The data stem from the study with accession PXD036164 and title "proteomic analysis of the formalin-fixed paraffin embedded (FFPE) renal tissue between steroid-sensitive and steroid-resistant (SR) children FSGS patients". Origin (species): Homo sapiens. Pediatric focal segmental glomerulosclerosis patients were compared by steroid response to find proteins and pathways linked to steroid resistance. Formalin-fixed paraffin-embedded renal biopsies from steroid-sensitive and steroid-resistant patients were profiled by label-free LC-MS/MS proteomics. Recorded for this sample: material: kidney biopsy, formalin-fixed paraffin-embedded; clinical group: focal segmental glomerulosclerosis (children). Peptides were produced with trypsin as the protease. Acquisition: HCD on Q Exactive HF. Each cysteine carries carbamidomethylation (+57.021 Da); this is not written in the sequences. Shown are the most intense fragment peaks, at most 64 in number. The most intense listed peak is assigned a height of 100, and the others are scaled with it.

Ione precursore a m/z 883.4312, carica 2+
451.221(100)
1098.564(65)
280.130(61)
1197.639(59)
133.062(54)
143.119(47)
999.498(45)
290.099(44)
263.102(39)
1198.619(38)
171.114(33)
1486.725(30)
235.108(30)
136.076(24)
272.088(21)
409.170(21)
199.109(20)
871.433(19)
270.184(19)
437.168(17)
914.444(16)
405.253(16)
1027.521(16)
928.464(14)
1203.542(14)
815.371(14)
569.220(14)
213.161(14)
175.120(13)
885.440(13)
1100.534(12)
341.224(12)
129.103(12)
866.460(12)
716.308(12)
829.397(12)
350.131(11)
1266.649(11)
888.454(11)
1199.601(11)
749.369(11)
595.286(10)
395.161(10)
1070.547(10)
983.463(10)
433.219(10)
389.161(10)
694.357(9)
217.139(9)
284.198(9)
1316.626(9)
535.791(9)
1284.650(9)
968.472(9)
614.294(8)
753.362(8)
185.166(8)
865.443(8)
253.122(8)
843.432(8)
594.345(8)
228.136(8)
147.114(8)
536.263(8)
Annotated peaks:
133.062 → y1 +N
280.130 → y2 +F
395.161 → y3 +D
569.220 → y5 +SS
171.114 → b2 +GI
284.198 → b3 +L
341.224 → b4 +G
871.433 → b8
999.498 → b9 +Q
1098.564 → b10 +V
1197.639 → b11 +V
1284.650 → b12 +S
1486.725 → b14 +SD
263.102 → y2-NH3
1266.649 → b12-H2O
143.119 → a2
228.136 → internal-QV
272.088 → internal-SSD-H2O
290.099 → internal-SSD
437.168 → internal-SSDF
136.076 → Imm-Y
Candidate peptides:
  GILGYTEHQVVSSDFN (confidence 99%)
Elemental formula: C78H116N20O27 | Monoisotopic mass: 1764.8319 Da | Backbone bonds with an ion: 11 of 15 | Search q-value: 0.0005 | From protein: Glyceraldehyde-3-phosphate dehydrogenase (GAPDH, P04406) | Protein positions: 272-287 | Species: Homo sapiens | Precursor neutral mass: 1764.848 Da | Specificity: one end was not made by the enzyme | Residues whose order the peaks leave open: G1-I2, Y5-H8